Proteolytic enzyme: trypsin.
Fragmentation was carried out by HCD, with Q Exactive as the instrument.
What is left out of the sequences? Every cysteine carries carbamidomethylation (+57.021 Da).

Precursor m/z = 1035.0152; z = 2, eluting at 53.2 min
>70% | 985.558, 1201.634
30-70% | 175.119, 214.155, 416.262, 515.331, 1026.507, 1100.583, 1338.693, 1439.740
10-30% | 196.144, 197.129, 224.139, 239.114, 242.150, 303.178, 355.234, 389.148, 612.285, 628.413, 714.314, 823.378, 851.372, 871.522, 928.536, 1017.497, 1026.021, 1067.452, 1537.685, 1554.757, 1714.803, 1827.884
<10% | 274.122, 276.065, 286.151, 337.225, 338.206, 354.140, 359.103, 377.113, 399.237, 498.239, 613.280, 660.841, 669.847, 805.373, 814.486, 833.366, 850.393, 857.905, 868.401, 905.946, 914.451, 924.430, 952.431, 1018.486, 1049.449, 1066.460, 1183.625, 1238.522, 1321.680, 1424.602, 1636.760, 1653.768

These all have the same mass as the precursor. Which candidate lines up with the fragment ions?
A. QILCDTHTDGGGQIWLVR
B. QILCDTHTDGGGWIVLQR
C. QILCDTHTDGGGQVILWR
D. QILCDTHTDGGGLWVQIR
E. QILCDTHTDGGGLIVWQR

B fits best.

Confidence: 99%
Labelled peaks: 1201.634: y11, 985.558: y9, 1100.583: y10, 1026.507: parent-NH3(2+), 1338.693: y12, 214.155: a2, 416.262: y3, 1439.740: y13, 515.331: y4, 175.119: y1, 242.150: b2, 1554.757: y14, 303.178: y2, 1714.803: y15, 1067.452: b9-NH3, 355.234: b3, 239.114: int(TH), 612.285: b5-H2O, 628.413: y5, 851.372: b7-NH3, 714.314: b6-NH3, 224.139: b2-H2O, 1827.884: y16, 389.148: int(LCD), 1537.685: b14-NH3, 871.522: y7, 928.536: y8, 338.206: b3-NH3, 669.847: y12(2+), 377.113: int(CDT), 1066.460: b9-H2O, 286.151: y2-NH3, 276.065: int(CD), 660.841: y12-H2O(2+), 850.393: b7-H2O, 814.486: y6, 1424.602: b13-NH3, 914.451: y16(2+), 274.122: int(LC), 399.237: y3-NH3, 337.225: b3-H2O, 857.905: y15(2+), 1238.522: b12-NH3, 1183.625: y11-H2O, 868.401: b7, 354.140: int(DTH), 498.239: b4-NH3, 359.103: int(CDT-H2O), 1653.768: b15